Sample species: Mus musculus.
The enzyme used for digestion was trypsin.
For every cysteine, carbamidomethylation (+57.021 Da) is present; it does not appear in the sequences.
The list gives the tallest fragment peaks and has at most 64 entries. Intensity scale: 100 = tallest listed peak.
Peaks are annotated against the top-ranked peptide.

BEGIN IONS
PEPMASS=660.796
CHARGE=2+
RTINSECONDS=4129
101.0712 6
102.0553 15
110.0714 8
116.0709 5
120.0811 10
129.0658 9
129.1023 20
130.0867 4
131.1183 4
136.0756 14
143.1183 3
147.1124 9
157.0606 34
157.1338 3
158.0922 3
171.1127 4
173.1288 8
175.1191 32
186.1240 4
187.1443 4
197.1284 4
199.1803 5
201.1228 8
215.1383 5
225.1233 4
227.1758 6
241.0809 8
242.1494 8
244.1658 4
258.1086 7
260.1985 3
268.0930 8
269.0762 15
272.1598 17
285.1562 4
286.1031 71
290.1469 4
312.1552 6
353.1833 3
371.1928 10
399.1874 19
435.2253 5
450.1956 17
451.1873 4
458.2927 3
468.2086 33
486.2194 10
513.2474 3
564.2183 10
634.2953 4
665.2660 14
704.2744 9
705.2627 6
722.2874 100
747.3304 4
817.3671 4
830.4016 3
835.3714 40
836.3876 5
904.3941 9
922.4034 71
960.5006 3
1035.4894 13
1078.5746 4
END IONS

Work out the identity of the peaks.
| m/z | ion |
|---|---|
| 175.1191 | y1+ |
| 290.1469 | y2+ |
| 564.2183 | y4+ |
| 665.2660 | y5+ |
| 722.2874 | y6+ |
| 835.3714 | y7+ |
| 922.4034 | y8+ |
| 1035.4894 | y9+ |
| 157.0606 | b1+ |
| 286.1031 | b2+ |
| 399.1874 | b3+ |
| 486.2194 | b4+ |
| 158.0922 | y1-NH3+ |
| 704.2744 | y6-H2O+ |
| 705.2627 | y6-NH3+ |
| 817.3671 | y7-H2O+ |
| 904.3941 | y8-H2O+ |
| 268.0930 | b2-H2O+ |
| 269.0762 | b2-NH3+ |
| 468.2086 | b4-H2O+ |
| 129.0658 | a1+ |
| 258.1086 | a2+ |
| 371.1928 | a3+ |
| 143.1183 | internal IG-CO |
| 171.1127 | internal IG |
| 173.1288 | internal LS-CO |
| 201.1228 | internal LS |
| 272.1598 | internal IGT |
| 101.0712 | Imm-Q |
| 102.0553 | Imm-E |

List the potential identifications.
[Formyl]-QELSIGTNCDR
P(correct): 90%

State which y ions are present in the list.
y1, y2, y4, y5, y6, y7, y8 and y9.